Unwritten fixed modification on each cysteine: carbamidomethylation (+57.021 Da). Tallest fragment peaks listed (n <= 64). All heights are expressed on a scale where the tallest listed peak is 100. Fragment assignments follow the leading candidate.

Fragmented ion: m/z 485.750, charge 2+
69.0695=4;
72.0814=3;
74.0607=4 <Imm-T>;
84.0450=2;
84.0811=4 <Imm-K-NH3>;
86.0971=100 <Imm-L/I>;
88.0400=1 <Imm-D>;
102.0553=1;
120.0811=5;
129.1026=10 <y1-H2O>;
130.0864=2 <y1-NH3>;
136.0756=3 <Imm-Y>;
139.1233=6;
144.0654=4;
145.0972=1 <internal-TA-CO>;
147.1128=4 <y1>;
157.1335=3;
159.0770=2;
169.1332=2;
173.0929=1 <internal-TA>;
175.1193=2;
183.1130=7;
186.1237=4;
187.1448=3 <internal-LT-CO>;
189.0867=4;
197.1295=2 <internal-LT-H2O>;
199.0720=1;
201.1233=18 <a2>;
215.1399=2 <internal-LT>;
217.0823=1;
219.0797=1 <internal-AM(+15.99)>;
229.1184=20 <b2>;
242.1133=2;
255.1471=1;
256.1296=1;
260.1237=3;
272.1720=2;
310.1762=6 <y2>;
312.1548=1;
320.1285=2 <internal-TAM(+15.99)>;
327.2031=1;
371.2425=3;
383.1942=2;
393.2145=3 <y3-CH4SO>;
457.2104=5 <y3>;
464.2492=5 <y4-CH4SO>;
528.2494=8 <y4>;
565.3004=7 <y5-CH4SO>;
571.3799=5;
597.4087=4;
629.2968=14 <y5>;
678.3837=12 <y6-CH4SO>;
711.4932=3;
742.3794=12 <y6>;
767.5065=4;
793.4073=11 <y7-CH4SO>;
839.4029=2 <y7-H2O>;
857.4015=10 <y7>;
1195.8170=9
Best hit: IDLTAM(+15.99)YK
Assignment confidence: 99%
Alternatives: nothing close
Chemical formula: C43H71N9O14S
Intensity explained: 75%
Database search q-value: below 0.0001
From protein: CRAL-TRIO domain-containing protein (SMACR_03703, A0A8S9A4I2)
Position in protein: 127-134
Organism: Sordaria macrospora
Observed mass: 969.485 Da

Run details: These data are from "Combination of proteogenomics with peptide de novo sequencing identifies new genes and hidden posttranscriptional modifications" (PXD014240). The origin of the sample is Sordaria macrospora. Protein cleavage by trypsin.